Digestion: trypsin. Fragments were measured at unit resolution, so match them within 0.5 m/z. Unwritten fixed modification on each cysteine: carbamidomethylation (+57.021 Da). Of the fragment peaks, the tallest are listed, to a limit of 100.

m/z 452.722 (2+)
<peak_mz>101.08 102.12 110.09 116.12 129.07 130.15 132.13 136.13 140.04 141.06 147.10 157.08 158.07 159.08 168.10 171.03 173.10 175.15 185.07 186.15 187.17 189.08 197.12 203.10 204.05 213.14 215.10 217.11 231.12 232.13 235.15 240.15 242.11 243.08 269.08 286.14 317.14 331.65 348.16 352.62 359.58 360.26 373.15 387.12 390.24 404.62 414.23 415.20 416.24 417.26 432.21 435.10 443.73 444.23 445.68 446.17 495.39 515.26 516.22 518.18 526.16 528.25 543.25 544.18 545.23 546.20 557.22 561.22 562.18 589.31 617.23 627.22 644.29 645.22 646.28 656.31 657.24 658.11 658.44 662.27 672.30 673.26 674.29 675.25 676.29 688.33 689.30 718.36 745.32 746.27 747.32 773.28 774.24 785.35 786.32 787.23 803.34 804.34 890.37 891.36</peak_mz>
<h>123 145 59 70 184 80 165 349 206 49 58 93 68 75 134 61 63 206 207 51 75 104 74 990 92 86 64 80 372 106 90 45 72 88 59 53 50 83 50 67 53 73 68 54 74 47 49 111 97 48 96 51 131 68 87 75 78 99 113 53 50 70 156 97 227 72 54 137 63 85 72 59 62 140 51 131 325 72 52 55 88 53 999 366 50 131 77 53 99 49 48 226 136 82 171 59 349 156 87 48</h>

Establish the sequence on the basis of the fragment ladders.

The 2+ precursor ion, m/z 452.722, has neutral mass 903.429 Da.

y ladder (C-terminus first), start = water + proton (19.018):
y1 132.13: +113.11 = L/I
y? 545.23: +413.10 = a gap (residues unknown)
y? 674.29: +129.06 = E
y? 803.34: +129.05 = E
Last y ion to whole peptide (MH+): 101.10 = T

b-ion series, N-terminus onward, starting at 1.007 (a proton):
b2 231.12: +230.11 = tentatively D + D, or E + T, or M + V, order unknown
b4 516.22: +285.10 = tentatively E + R, or V + W, order unknown
b5 645.22: +129.00 = E
b6 773.28: +128.06 = K/Q
The last b ion falls 113.15 short of MH+ minus water, which corresponds to L/I

Joining the ladders at b 516.22 and y 545.23: 156.01 = R

Result: TEEREQI, 903.430 Da (calculated). The mass differences alone cannot distinguish L from I or K from Q.

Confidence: 99%
Peaks accounted for: 132.13 [y1] | 203.10 [a2] | 231.12 [b2] | 242.11 [y2-H2O] | 243.08 [y2-NH3] | 443.73 [precursor-H2O++] | 516.22 [b4] | 528.25 [y4-NH3] | 545.23 [y4] | 546.20 [y4 isotope] | 617.23 [a5] | 627.22 [b5-H2O] | 645.22 [b5] | 646.28 [b5 isotope] | 656.31 [y5-H2O] | 657.24 [y5-NH3] | 658.11 [y5-NH3 isotope] | 674.29 [y5] | 675.25 [y5 isotope] | 745.32 [a6] | 773.28 [b6] | 774.24 [b6 isotope] | 785.35 [y6-H2O] | 786.32 [y6-NH3] | 787.23 [y6-NH3 isotope] | 803.34 [y6] | 804.34 [y6 isotope]